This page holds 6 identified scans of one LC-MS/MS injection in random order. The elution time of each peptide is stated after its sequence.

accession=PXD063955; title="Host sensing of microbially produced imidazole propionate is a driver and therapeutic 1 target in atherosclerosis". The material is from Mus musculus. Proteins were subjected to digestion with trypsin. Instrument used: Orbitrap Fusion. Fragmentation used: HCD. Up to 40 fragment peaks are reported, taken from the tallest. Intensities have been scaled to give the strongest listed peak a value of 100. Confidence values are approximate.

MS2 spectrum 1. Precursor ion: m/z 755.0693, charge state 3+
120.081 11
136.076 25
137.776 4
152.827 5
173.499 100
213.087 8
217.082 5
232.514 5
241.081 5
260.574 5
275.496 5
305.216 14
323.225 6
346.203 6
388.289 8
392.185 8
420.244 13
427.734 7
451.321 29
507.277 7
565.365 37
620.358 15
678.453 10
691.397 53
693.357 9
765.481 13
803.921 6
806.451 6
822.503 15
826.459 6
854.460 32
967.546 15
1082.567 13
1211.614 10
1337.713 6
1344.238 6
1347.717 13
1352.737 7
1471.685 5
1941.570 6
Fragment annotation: {"immonium Y": 136.076, "intact tag": 305.216, "YLD internal": 392.185, "b1": 420.244, "y1": 451.321, "b2": 507.277, "y2": 565.365, "b3": 620.358, "y3": 678.453, "b4": 691.397, "y4": 765.481, "y5": 822.503, "b5": 854.460, "b6": 967.546, "b7": 1082.567, "b8": 1211.614}
Interpretation: (tmtpro)-N(deam)SIAYLDEETGSLNK(tmtpro) (99%)
Recorded at 190.3 min

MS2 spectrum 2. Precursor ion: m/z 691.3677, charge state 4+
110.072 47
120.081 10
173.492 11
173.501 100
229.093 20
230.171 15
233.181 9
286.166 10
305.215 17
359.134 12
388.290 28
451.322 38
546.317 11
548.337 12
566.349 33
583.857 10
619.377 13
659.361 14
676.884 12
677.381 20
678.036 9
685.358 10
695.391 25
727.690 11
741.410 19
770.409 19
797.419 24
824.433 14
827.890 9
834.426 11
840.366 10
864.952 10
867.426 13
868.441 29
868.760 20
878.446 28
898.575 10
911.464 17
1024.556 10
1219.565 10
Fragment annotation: {"intact tag": 305.215, "y1": 451.322, "y2-H2O": 548.337, "y2": 566.349, "GEK(tmtpro) internal": 619.377, "b7++": 676.884, "y3-H2O": 677.381, "y3": 695.391, "b8++": 741.410, "y4": 824.433, "y5": 911.464, "y6": 1024.556}
Interpretation: DAGEK(tmtpro)DK(tmtpro)EQELSEEDK(tmtpro) (99%)
Recorded at 60.6 min

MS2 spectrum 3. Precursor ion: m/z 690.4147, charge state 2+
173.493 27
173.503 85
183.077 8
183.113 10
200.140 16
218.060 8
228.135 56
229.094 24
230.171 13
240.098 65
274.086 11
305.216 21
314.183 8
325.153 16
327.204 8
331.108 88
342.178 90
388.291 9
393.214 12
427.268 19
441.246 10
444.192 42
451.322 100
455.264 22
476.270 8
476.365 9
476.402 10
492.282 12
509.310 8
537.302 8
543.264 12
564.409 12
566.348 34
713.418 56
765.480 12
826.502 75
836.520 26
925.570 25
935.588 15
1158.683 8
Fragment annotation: {"a2": 200.140, "b2": 228.135, "NN internal": 229.094, "intact tag": 305.216, "a3": 314.183, "b3-NH3": 325.153, "NLV internal": 327.204, "b3": 342.178, "a4": 427.268, "NNLV internal": 441.246, "y1": 451.322, "b4": 455.264, "b5-NH3": 537.302, "y2": 566.348, "y3": 713.418, "y4": 826.502, "y5": 925.570}
Interpretation: LNNLVLFDK(tmtpro) (99%)
Recorded at 163.0 min

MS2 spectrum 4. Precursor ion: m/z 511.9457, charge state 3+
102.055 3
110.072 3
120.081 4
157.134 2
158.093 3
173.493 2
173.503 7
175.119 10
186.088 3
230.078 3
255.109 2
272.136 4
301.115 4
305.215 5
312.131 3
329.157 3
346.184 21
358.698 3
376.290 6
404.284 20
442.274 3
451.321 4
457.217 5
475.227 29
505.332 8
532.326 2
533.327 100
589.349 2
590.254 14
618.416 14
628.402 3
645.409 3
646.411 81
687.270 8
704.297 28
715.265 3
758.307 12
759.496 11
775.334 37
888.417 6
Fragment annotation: {"immonium E": 102.055, "y1-NH3": 158.093, "y1": 175.119, "AN internal": 186.088, "ND internal": 230.078, "y2-NH3": 272.136, "AND internal": 301.115, "intact tag": 305.215, "y3-NH3": 329.157, "y3": 346.184, "a1": 376.290, "b1": 404.284, "y4-H2O": 457.217, "y4": 475.227, "a2": 505.332, "b2": 533.327, "y5": 590.254, "a3": 618.416, "b3-H2O": 628.402, "b3": 646.411, "y6-NH3": 687.270, "y6": 704.297, "y7-NH3": 758.307, "b4": 759.496, "y7": 775.334, "y8": 888.417}
Interpretation: (tmtpro)-VEIIANDQ(deam)GNR (99%)
Recorded at 86.2 min

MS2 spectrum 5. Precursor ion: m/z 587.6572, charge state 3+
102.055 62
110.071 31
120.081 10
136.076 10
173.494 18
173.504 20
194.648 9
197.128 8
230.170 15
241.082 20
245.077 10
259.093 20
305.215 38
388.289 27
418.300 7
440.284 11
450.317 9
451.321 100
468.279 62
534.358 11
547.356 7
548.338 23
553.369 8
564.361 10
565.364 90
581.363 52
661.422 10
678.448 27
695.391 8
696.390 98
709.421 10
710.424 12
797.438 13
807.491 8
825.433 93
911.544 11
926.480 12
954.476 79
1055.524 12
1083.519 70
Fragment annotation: {"immonium E": 102.055, "immonium Y": 136.076, "Q(deam)E-H2O internal": 241.082, "DQ(deam) internal": 245.077, "Q(deam)E internal": 259.093, "intact tag": 305.215, "a1": 440.284, "y1": 451.321, "b1": 468.279, "y2-H2O": 547.356, "y2-NH3": 548.338, "a2": 553.369, "y2": 565.364, "b2": 581.363, "y3-NH3": 661.422, "y3": 678.448, "b3": 696.390, "a4": 797.438, "y4": 807.491, "b4": 825.433, "a5": 926.480, "b5": 954.476, "a6": 1055.524, "b6": 1083.519}
Interpretation: (tmtpro)-YIDQ(deam)EELNK(tmtpro) (99%)
Recorded at 117.5 min

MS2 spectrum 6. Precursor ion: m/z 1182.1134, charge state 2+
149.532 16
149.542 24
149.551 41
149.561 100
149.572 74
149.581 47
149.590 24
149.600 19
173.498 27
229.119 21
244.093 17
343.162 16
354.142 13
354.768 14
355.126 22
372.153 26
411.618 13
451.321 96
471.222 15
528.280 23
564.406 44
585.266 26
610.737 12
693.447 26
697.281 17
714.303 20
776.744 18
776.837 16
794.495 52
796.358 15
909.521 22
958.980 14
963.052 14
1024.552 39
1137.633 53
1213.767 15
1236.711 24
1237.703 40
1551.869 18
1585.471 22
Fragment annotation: {"b2": 229.119, "b3": 343.162, "ENQ-H2O internal": 354.142, "ENQ internal": 372.153, "y1": 451.321, "b4": 471.222, "y2": 564.406, "y3": 693.447, "b6-NH3": 697.281, "b6": 714.303, "y4": 794.495, "b7-NH3": 796.358, "y5": 909.521, "y6": 1024.552, "y7": 1137.633, "y8": 1236.711}
Interpretation: VENQENVSNLVIDDTELK(tmtpro) (99%)
Recorded at 176.9 min